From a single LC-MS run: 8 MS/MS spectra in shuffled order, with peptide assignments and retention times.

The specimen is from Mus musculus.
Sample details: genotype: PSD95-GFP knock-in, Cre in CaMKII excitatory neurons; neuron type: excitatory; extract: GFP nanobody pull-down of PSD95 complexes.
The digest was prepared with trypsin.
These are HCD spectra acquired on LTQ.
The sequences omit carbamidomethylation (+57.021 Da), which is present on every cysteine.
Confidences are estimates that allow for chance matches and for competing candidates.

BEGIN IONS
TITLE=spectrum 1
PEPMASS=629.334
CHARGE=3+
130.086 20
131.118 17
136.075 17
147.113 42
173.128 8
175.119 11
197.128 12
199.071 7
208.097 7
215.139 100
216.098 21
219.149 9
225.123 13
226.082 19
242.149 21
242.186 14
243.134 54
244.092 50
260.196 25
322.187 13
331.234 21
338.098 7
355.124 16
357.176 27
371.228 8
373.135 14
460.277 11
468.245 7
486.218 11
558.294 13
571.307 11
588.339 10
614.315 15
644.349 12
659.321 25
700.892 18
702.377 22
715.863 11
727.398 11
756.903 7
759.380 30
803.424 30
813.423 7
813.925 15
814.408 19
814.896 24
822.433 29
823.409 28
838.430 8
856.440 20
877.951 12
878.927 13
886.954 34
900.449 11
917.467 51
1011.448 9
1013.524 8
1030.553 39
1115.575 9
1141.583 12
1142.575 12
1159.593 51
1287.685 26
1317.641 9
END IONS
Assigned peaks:
mz,ion
147.113,y1
260.196,y2
331.234,y3
460.277,y4
588.339,y5
702.377,y6
803.424,y7
917.467,y8
1030.553,y9
1159.593,y10
1287.685,y11
644.349,y11++
700.892,y12++
822.433,y14++
886.954,y15++
243.134,b2
357.176,b3
486.218,b4
727.398,b6
856.440,b7
130.086,y1-NH3
242.186,y2-H2O
571.307,y5-NH3
900.449,y8-NH3
1013.524,y9-NH3
1141.583,y10-H2O
1142.575,y10-NH3
756.903,y13-NH3++
813.423,y14-H2O++
813.925,y14-NH3++
877.951,y15-H2O++
225.123,b2-H2O
838.430,b7-H2O
215.139,a2
216.098,internal NT
226.082,internal EN-H2O
244.092,internal EN
355.124,internal ENE-H2O
371.228,internal ELK
373.135,internal ENE
Best candidate: IENELKEINTNQEALK
Confidence: near certain
Retention time: 36.1 min

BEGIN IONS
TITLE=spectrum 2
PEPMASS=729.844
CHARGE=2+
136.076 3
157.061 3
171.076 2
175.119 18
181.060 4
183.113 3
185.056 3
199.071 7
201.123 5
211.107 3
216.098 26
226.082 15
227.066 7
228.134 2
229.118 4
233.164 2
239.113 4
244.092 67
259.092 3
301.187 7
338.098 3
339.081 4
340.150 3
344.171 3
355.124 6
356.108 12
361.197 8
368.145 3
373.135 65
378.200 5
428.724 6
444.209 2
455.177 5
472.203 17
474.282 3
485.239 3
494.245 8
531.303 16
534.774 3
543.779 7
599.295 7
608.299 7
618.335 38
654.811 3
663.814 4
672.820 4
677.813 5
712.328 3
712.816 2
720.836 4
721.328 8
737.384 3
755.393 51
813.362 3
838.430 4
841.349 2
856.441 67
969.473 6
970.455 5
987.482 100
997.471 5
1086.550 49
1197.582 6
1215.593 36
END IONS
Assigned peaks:
mz,ion
175.119,y1
361.197,y2
474.282,y3
531.303,y4
618.335,y5
755.393,y6
378.200,y6++
856.441,y7
428.724,y7++
987.482,y8
494.245,y8++
1086.550,y9
543.779,y9++
1215.593,y10
608.299,y10++
672.820,y11++
244.092,b2
373.135,b3
472.203,b4
841.349,b7
344.171,y2-NH3
737.384,y6-H2O
838.430,y7-H2O
969.473,y8-H2O
970.455,y8-NH3
485.239,y8-H2O++
534.774,y9-H2O++
1197.582,y10-H2O
599.295,y10-H2O++
663.814,y11-H2O++
226.082,b2-H2O
227.066,b2-NH3
355.124,b3-H2O
356.108,b3-NH3
455.177,b4-NH3
216.098,a2
444.209,a4
720.836,parent-H2O++
721.328,parent-NH3++
201.123,internal EV-CO
211.107,internal EV-H2O
229.118,internal EV
239.113,internal TH
259.092,internal EE
Best candidate: NEEVMTHSGLWR
Confidence: near certain
Retention time: 36.4 min

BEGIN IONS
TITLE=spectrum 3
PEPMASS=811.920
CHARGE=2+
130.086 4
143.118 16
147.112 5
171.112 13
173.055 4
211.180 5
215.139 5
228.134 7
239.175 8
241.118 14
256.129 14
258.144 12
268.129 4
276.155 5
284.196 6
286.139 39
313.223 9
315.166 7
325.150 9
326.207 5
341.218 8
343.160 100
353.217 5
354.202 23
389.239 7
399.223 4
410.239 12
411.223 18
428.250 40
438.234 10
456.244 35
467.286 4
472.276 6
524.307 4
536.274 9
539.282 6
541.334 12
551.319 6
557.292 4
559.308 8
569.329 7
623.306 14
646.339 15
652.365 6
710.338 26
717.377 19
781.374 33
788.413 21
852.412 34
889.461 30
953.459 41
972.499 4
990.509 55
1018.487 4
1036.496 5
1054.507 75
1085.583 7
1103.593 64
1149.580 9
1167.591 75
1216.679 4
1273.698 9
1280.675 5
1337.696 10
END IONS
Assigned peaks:
mz,ion
147.112,y1
276.155,y2
389.239,y3
536.274,y4
623.306,y5
710.338,y6
781.374,y7
852.412,y8
953.459,y9
1054.507,y10
1167.591,y11
1280.675,y12
1337.696,y13
173.055,b2
286.139,b3
343.160,b4
456.244,b5
569.329,b6
130.086,y1-NH3
472.276,y4-CH4SO
559.308,y5-CH4SO
646.339,y6-CH4SO
788.413,y8-CH4SO
889.461,y9-CH4SO
990.509,y10-CH4SO
1036.496,y10-H2O
1103.593,y11-CH4SO
1149.580,y11-H2O
1216.679,y12-CH4SO
1273.698,y13-CH4SO
717.377,y14-NH3++
268.129,b3-H2O
325.150,b4-H2O
438.234,b5-H2O
551.319,b6-H2O
652.365,b7-H2O
258.144,a3
315.166,a4
428.250,a5
541.334,a6
143.118,internal GL-CO
171.112,internal GL
215.139,internal LT
228.134,internal GLG
284.196,internal LGI
341.218,internal GLGI
Best candidate: DGLGILTTAASSM[+15.9949]LEK
Confidence: near certain
Retention time: 65.1 min

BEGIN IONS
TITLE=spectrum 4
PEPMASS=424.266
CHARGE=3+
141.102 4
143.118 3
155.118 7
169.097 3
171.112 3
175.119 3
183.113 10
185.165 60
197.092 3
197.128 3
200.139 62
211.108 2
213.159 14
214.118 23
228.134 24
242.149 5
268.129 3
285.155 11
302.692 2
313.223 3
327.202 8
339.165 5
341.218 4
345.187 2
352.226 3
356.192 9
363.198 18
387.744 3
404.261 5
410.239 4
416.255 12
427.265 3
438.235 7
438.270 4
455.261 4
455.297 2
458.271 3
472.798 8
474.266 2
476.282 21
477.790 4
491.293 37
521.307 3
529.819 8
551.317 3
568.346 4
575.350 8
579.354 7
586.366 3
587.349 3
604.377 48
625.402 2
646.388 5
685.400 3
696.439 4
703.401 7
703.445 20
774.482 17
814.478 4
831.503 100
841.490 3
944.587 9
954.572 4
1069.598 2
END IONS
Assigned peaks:
mz,ion
404.261,y3
491.293,y4
604.377,y5
302.692,y5++
703.445,y6
352.226,y6++
774.482,y7
387.744,y7++
831.503,y8
416.255,y8++
944.587,y9
472.798,y9++
529.819,y10++
579.354,y11++
213.159,b2
327.202,b3
568.346,b6
474.266,y4-NH3
586.366,y5-H2O
587.349,y5-NH3
814.478,y8-NH3
521.307,y10-NH3++
551.317,b6-NH3
185.165,a2
143.118,internal IG-CO
171.112,internal IG
200.139,internal NI-CO
214.118,internal VN
228.134,internal NI
242.149,internal IGA
285.155,internal NIG
341.218,internal IGAV
345.187,internal STR
356.192,internal NIGA
458.271,internal LSTR
Best candidate: IVNIGAVLSTRK
Confidence: near certain
Retention time: 51.7 min

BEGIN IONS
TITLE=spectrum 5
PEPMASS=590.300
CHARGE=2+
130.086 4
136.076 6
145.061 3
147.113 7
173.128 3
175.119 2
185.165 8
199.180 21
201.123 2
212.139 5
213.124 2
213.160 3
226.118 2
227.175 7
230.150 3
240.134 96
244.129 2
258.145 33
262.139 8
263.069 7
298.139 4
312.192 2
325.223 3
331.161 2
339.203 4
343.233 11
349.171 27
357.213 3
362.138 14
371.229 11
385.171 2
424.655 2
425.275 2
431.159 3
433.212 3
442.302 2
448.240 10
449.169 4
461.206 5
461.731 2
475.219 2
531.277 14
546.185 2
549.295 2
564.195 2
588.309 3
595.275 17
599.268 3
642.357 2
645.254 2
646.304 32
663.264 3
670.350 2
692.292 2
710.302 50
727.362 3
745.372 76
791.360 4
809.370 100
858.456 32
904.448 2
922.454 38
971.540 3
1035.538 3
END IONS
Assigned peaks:
mz,ion
147.113,y1
262.139,y2
349.171,y3
448.240,y4
595.275,y5
298.139,y5++
710.302,y6
809.370,y7
922.454,y8
461.731,y8++
1035.538,y9
145.061,b2
258.145,b3
371.229,b4
130.086,y1-NH3
244.129,y2-H2O
331.161,y3-H2O
531.277,y5-CH4SO
646.304,y6-CH4SO
692.292,y6-H2O
745.372,y7-CH4SO
791.360,y7-H2O
858.456,y8-CH4SO
904.448,y8-H2O
971.540,y9-CH4SO
240.134,b3-H2O
230.150,a3
343.233,a4
173.128,internal SL-CO
185.165,internal IV-CO
199.180,internal LI-CO
201.123,internal SL
213.160,internal IV
227.175,internal LI
263.069,internal DM[+15.9949]
362.138,internal VDM[+15.9949]
449.169,internal DM[+15.9949]VS
461.206,internal VDM[+15.9949]V
475.219,internal IVDM[+15.9949]
Best candidate: GSLIVDM[+15.9949]VSDK
Confidence: near certain
Retention time: 33.4 min

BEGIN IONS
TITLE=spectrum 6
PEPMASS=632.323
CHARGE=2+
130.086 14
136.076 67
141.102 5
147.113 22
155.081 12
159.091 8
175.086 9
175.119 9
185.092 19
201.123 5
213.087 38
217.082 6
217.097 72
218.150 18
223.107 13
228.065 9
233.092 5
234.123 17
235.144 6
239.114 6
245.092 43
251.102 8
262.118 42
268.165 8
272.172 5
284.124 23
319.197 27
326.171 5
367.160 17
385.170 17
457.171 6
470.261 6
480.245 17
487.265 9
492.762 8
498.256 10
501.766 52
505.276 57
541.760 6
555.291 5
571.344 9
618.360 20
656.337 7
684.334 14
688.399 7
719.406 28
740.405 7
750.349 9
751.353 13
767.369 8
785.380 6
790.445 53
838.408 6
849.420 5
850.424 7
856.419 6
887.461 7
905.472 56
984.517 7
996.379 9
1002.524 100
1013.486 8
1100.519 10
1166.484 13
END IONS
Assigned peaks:
mz,ion
147.113,y1
218.150,y2
319.197,y3
505.276,y4
618.360,y5
719.406,y6
790.445,y7
905.472,y8
1002.524,y9
501.766,y9++
262.118,b2
130.086,y1-NH3
201.123,y2-NH3
487.265,y4-H2O
887.461,y8-H2O
984.517,y9-H2O
492.762,y9-H2O++
245.092,b2-NH3
457.171,b4-NH3
234.123,a2
185.092,internal PD-CO
213.087,internal PD
284.124,internal PDA
385.170,internal PDAT
498.256,internal PDATI
684.334,internal PDATIW
159.091,imm W
Best candidate: FNPDATIWTAK
Confidence: near certain
Retention time: 54.3 min

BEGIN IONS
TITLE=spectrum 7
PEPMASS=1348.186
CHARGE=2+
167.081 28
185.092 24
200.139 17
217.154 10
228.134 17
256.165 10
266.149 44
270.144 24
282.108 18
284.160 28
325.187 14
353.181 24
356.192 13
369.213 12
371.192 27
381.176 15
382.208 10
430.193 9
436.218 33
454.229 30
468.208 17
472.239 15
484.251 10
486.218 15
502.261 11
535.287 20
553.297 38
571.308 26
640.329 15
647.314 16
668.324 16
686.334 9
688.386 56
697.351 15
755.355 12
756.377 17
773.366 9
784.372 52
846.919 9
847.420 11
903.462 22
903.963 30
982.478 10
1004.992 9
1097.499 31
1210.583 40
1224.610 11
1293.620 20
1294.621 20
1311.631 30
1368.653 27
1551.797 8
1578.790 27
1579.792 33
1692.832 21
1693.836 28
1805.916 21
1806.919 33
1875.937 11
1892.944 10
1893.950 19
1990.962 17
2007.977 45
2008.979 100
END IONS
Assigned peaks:
mz,ion
217.154,y2
688.386,y7
228.134,b2
356.192,b3
484.251,b4
647.314,b5
784.372,b6
982.478,b8
1097.499,b9
1210.583,b10
1311.631,b11
1368.653,b12
1578.790,b14
1692.832,b15
846.919,b15++
1805.916,b16
903.462,b16++
1892.944,b17
2007.977,b18
1293.620,b11-H2O
1875.937,b17-NH3
1990.962,b18-NH3
200.139,a2
756.377,a6
167.081,internal PS-H2O
185.092,internal PS
266.149,internal PSV-H2O
284.160,internal PSV
325.187,internal PLN
369.213,internal ITGP
371.192,internal PSVS
382.208,internal GPLN
430.193,internal NLSD
472.239,internal PSVST
571.308,internal PSVSTV
640.329,internal PLNLSD
847.420,b15++ isotope
903.963,b16++ isotope
1294.621,b11-H2O isotope
1579.792,b14 isotope
1693.836,b15 isotope
1806.919,b16 isotope
1893.950,b17 isotope
2008.979,b18 isotope
Best candidate: NLQQYHPTDITGPLNLSDPSVSTVV
Confidence: near certain
Retention time: 66.9 min

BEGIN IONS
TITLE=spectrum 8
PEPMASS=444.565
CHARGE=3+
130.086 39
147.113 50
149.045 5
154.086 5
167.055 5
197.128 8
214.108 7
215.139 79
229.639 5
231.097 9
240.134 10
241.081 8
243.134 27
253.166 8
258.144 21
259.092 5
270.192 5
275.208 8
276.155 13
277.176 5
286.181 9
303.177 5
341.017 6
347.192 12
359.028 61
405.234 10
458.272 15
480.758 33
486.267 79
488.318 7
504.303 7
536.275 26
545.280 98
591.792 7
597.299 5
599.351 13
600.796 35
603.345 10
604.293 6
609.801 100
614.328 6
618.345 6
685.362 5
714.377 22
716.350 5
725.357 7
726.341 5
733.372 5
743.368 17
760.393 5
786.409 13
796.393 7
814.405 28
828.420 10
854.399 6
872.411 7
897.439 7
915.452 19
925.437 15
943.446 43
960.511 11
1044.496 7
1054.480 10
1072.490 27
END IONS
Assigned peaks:
mz,ion
147.113,y1
276.155,y2
347.192,y3
604.293,y5
760.393,y6
960.511,y8
480.758,y8++
545.280,y9++
609.801,y10++
243.134,b2
130.086,y1-NH3
258.144,y2-H2O
743.368,y6-NH3
536.275,y9-H2O++
600.796,y10-H2O++
215.139,a2
231.097,internal EE-CO
241.081,internal EE-H2O
259.092,internal EE
270.192,internal LR
486.267,internal ESLR
Best candidate: LEESLREQAEK
Confidence: near certain
Retention time: 14.1 min